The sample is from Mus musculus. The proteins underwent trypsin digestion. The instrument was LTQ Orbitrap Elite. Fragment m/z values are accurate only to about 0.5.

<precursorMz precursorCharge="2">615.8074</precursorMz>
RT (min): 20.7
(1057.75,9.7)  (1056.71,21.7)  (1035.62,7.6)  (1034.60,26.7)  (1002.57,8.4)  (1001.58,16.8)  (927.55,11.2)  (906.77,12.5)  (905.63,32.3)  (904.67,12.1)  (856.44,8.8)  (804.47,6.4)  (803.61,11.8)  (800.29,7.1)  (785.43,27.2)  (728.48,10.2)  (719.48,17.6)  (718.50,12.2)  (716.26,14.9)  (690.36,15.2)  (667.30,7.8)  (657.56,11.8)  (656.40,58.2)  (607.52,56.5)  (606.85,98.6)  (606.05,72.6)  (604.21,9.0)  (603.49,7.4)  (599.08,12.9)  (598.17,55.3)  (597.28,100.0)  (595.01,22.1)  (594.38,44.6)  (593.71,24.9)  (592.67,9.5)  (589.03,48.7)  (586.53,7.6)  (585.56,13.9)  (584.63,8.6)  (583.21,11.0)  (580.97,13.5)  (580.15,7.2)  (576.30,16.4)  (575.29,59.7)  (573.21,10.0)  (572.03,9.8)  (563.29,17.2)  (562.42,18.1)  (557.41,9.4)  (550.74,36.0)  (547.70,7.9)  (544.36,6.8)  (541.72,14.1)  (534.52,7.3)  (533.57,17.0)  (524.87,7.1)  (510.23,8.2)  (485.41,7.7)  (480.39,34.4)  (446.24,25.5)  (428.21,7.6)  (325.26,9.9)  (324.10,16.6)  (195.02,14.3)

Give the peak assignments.
606.85 = p-H2O²⁺; 575.29 = y5; 656.40 = b6; 480.39 = y8²⁺; 785.43 = b7; 446.24 = y4; 576.30 = y5+i; 690.36 = y6; 657.56 = b6+i; 927.55 = b9; 856.44 = b8

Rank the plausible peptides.
* AAERIDEAAER (almost certain, 99%)

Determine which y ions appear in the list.
y4, y5, y6 and y8.

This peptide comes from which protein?
Xaa-Arg dipeptidase (Pm20d2, A3KG59), residues 26 to 36.

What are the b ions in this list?
b6, b7, b8 and b9.